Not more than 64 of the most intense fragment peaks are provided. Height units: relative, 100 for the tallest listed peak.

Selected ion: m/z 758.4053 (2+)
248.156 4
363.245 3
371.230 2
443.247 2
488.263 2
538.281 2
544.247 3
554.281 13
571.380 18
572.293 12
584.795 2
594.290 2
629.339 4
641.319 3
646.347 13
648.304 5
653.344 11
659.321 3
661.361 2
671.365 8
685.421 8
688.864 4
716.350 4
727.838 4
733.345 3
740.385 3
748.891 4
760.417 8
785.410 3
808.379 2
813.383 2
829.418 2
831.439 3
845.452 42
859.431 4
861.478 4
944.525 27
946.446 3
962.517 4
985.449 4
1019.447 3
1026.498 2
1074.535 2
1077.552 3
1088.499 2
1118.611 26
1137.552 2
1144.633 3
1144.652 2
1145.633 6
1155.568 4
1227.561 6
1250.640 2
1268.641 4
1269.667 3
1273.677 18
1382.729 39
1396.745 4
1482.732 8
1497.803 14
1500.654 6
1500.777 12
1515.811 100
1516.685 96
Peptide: ELEK[Lactyl]VC[Carbamidomethyl]NPIITK
Reliability: 75%
Alternative assignments: none found
Precursor neutral mass: 1514.796 Da
Peak annotations: 443.247 is internal-LEK[Lactyl]; 554.281 is b4-H2O; 571.380 is y5; 572.293 is b4; 653.344 is b5-H2O; 671.365 is b5; 685.421 is y6; 813.383 is b6-H2O; 845.452 is y7; 944.525 is y8; 1137.552 is b9-H2O; 1144.633 is y9; 1155.568 is b9; 1250.640 is b10-H2O; 1268.641 is b10; 1273.677 is y10; 1515.811 is precursor

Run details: Sample origin: Mus musculus. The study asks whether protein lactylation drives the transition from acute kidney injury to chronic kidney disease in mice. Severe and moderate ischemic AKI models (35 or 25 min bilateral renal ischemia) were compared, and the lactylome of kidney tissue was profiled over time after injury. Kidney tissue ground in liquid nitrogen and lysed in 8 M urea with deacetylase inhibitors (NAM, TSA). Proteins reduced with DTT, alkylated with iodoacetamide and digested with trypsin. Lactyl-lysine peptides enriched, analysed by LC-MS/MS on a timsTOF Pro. Conditions of this sample: material: kidney. Proteolysis was carried out with trypsin. Spectra were acquired on timsTOF Pro. Note that fragments of known charge are reported as if singly charged.